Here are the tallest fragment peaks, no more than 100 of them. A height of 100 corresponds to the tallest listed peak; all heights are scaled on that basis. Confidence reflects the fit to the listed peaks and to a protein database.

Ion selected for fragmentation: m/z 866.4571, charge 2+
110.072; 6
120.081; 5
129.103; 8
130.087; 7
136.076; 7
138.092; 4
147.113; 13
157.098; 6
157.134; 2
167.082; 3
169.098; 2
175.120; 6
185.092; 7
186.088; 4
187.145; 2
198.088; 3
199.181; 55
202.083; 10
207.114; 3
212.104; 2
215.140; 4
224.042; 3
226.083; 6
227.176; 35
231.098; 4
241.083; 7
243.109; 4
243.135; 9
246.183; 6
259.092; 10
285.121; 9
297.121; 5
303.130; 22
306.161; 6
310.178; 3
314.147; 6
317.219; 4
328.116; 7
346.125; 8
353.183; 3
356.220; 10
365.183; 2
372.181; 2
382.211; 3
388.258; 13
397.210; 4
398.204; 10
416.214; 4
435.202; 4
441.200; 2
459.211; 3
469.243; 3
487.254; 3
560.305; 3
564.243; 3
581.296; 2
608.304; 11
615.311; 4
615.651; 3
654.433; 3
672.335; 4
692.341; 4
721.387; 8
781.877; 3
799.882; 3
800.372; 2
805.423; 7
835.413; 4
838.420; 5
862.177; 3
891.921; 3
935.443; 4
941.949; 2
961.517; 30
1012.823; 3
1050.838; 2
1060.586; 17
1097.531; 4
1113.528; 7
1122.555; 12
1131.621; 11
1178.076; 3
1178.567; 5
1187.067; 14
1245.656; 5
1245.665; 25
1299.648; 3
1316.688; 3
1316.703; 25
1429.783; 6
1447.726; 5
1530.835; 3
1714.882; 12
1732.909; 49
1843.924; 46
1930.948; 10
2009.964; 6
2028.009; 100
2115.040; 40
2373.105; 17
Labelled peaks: 175.120 = y(1) +R; 306.161 = y(2) +M; 435.202 = y(3) +E; 564.243 = y(4) +E; 692.341 = y(5) +K; 805.423 = y(6) +L; 961.517 = y(8) +GV; 1060.586 = y(9) +V; 1131.621 = y(10) +A; 1245.665 = y(11) +N; 1316.703 = y(12) +A; 1429.783 = y(13) +L; 1530.835 = y(14) +T; 202.083 = b(2) +SN; 303.130 = b(3) +T; 416.214 = b(4) +L; 487.254 = b(5) +A; 672.335 = b(7) +NA; 285.121 = b(3)-H2O; 398.204 = b(4)-H2O; 469.243 = b(5)-H2O
Peptide: SNTLANAVGVLKEEMR
Estimated confidence: 99%
Other contenders: none in contention
Monoisotopic mass: 1730.8985 Da
Error: +0.7 ppm
Cleavages seen: 13 of 15
Source protein: Methylenetetrahydrofolate--tRNA-(uracil-5-)-methyltransferase TrmFO (trmFO, P39815)
Taxon: Bacillus subtilis
Precursor neutral mass: 1730.900 Da

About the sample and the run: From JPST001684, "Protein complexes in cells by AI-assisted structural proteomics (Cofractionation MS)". Species: Bacillus subtilis subsp. subtilis str. 168. The sample: strain: 168. For digestion, trypsin was used. The mass spectrometer used for acquisition was Q Exactive.